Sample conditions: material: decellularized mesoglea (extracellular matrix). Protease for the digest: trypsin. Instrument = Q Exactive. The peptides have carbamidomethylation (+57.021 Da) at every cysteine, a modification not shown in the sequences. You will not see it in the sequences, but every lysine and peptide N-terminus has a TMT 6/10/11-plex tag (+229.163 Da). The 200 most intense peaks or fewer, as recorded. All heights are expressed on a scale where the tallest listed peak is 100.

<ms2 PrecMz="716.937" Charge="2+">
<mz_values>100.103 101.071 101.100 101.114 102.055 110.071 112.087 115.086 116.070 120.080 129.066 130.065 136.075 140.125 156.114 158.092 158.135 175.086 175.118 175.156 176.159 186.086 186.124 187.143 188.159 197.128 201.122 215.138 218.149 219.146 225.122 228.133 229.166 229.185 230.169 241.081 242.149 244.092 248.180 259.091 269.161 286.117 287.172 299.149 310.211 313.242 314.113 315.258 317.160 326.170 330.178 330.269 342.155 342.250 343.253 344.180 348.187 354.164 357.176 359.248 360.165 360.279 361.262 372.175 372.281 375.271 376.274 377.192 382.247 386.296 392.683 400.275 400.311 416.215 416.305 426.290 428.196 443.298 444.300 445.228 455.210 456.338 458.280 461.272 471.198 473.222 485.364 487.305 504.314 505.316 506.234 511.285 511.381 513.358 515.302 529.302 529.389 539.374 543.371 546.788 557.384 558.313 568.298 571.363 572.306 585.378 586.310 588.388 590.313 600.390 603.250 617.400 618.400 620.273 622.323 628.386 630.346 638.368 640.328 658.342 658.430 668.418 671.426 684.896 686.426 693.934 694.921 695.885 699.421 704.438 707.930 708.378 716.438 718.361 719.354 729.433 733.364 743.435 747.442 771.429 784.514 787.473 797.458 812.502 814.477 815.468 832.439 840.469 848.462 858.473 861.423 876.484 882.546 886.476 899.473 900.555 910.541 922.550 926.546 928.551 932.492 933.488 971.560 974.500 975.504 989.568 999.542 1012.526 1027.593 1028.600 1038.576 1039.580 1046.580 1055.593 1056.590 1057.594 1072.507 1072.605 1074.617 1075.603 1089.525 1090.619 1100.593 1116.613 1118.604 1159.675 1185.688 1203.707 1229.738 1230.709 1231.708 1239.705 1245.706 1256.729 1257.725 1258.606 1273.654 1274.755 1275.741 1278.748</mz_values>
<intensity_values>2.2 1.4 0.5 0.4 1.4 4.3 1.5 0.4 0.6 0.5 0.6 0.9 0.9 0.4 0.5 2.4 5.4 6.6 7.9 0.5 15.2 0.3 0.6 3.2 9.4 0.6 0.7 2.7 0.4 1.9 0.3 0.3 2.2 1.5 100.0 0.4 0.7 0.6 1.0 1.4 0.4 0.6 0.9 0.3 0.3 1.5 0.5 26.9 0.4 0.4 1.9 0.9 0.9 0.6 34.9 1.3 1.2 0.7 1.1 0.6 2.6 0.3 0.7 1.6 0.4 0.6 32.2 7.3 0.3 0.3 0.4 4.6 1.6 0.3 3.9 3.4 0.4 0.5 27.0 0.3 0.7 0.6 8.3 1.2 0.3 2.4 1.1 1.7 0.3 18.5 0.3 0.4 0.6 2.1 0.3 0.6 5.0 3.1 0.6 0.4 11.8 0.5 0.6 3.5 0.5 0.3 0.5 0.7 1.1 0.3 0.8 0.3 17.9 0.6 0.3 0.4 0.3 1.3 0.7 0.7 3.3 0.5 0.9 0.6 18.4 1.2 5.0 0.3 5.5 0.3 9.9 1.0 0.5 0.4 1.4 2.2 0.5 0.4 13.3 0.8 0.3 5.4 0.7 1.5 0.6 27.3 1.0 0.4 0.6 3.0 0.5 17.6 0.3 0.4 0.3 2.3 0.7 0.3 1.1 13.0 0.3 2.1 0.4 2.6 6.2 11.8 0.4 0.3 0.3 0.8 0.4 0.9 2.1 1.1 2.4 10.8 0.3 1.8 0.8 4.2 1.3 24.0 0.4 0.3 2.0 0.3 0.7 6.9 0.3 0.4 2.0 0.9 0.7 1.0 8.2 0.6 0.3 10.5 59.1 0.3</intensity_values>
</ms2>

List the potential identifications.
LTIEEIEK
Confidence: 99%

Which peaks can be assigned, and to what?
376.27: y1 +K | 505.32: y2 +E | 618.40: y3 +I | 747.44: y4 +E | 876.48: y5 +E | 989.57: y6 +I | 1090.62: y7 +T | 343.25: b1 +L | 444.30: b2 +T | 557.38: b3 +I | 686.43: b4 +E | 815.47: b5 +E | 928.55: b6 +I | 1057.59: b7 +E | 359.25: y1-NH3 | 487.31: y2-H2O | 600.39: y3-H2O | 729.43: y4-H2O | 858.47: y5-H2O | 971.56: y6-H2O | 1072.61: y7-H2O | 426.29: b2-H2O | 539.37: b3-H2O | 668.42: b4-H2O | 797.46: b5-H2O | 910.54: b6-H2O | 1039.58: b7-H2O | 315.26: a1 | 416.31: a2 | 529.39: a3 | 658.43: a4 | 787.47: a5 | 900.56: a6 | 707.93: p-H2O²⁺ | 187.14: int TI-CO | 197.13: int TI-H2O | 215.14: int TI | 241.08: int EE-H2O | 259.09: int EE | 326.17: int TIE-H2O | 344.18: int TIE | 354.16: int IEE-H2O | 372.18: int IEE | 473.22: int TIEE | 102.06: immonium E | 230.17: whole tag

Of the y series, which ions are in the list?
y1, y2, y3, y4, y5, y6 and y7.